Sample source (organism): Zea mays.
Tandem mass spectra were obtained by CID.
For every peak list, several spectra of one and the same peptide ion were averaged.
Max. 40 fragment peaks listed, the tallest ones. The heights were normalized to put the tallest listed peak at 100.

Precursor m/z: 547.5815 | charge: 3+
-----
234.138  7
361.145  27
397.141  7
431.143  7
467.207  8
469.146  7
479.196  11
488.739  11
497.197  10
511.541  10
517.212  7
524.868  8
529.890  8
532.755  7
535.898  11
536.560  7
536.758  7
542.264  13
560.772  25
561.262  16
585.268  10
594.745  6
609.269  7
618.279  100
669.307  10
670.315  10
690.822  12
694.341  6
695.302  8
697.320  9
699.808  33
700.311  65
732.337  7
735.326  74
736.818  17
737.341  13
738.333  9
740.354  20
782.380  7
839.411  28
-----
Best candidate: GNAYDGSHVANFSSSK [99%]
Elemental formula: C69H101N21O26; Monoisotopic mass: 1639.7227 Da; Stretches of unproven order: G1-N2, G6-S7, N11-S14, S15-K16
Labelled peaks: 234.138 y2; 397.141 internal-DGSH; 488.739 y9^2; 560.772 y11^2; 609.269 y12-H2O^2; 618.279 y12^2; 669.307 y6; 699.808 y13^2; 735.326 y14^2; 740.354 y7; 839.411 y8